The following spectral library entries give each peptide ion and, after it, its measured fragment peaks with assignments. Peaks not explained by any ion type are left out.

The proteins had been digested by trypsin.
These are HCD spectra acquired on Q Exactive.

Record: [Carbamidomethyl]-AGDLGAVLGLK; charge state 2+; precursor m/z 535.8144
  <84.081, 44> <imm. K-NH3>
  <86.097, 681> <imm. L/I>
  <101.071, 999> <a1>
  <129.066, 120> <b1>
  <129.102, 114> <y1-H2O>
  <130.087, 33> <y1-NH3>
  <147.113, 146> <y1>
  <158.093, 223> <a2>
  <171.113, 28> <internal-LG>
  <186.088, 328> <b2>
  <228.135, 42> <internal-GAV>
  <260.197, 38> <y2>
  <301.113, 563> <b3>
  <317.217, 179> <y3>
  <430.301, 126> <y4>
  <471.215, 31> <b5>
  <529.369, 39> <y5>
  <542.253, 39> <b6>
  <600.408, 145> <y6>
  <657.429, 842> <y7>
  <770.511, 205> <y8>
  <885.536, 308> <y9>
  <942.560, 357> <y10>
Est. probability: 85%

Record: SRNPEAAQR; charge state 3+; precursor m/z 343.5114
  <84.045, 85> <imm. E-H2O>
  <101.071, 101> <imm. Q>
  <102.056, 51> <imm. E>
  <112.087, 45> <imm. R-NH3>
  <158.092, 35> <y1-NH3>
  <175.119, 402> <y1>
  <199.107, 85> <internal-PE-CO>
  <219.610, 30> <b4-NH3²⁺>
  <227.100, 38> <internal-PE>
  <227.115, 42> <b2-NH3>
  <244.140, 102> <b2>
  <278.645, 143> <y5-H2O²⁺>
  <284.129, 38> <b5-NH3²⁺>
  <286.152, 64> <y2-NH3>
  <303.178, 147> <y2>
  <327.171, 82> <y6-H2O²⁺>
  <330.190, 74> <a3>
  <336.177, 94> <y6²⁺>
  <341.157, 31> <b3-NH3>
  <358.183, 999> <b3>
  <374.215, 314> <y3>
  <428.225, 38> <y4-NH3>
  <445.252, 809> <y4>
  <556.284, 180> <y5-H2O>
  <574.293, 65> <y5>
  <584.278, 134> <b5>
  <655.319, 29> <b6>
Est. probability: 99%

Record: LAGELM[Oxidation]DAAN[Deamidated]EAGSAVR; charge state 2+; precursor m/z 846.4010
  <157.134, 114> <a2>
  <175.119, 327> <y1>
  <185.128, 180> <b2>
  <187.072, 96> <internal-GE>
  <242.150, 131> <b3>
  <243.133, 62> <internal-EL>
  <258.109, 296> <internal-AGE>
  <261.127, 82> <internal-LM[Oxidation]>
  <274.187, 62> <y2>
  <300.156, 172> <internal-GEL>
  <334.106, 59> <internal-M[Oxidation]DA>
  <343.198, 158> <a4>
  <345.224, 70> <y3>
  <353.182, 51> <b4-H2O>
  <371.193, 407> <b4>
  <376.153, 70> <internal-LM[Oxidation]D>
  <447.193, 94> <internal-GELM[Oxidation]>
  <456.282, 121> <a5>
  <484.273, 88> <b5>
  <489.279, 166> <y5>
  <560.316, 432> <y6>
  <567.313, 59> <b6-CH4SO>
  <604.765, 64> <y12²⁺>
  <631.313, 78> <b6>
  <661.307, 158> <y13²⁺>
  <689.357, 346> <y7>
  <746.340, 98> <b7>
  <753.375, 59> <b8-CH4SO>
  <754.346, 58> <y15²⁺>
  <754.841, 59> <y15²⁺ 13C>
  <789.860, 60> <y16²⁺>
  <804.385, 999> <y8>
  <814.399, 169> <precursor-CH4SO²⁺>
  <817.373, 109> <b8>
  <837.395, 169> <precursor-H2O²⁺>
  <875.418, 714> <y9>
  <888.411, 83> <b9>
  <946.458, 369> <y10>
  <1061.486, 612> <y11>
  <1144.526, 202> <y12-CH4SO>
  <1208.524, 412> <y12>
  <1257.610, 67> <y13-CH4SO>
  <1303.588, 243> <y13-H2O>
  <1321.604, 204> <y13>
  <1507.672, 52> <y15>
Est. probability: 99%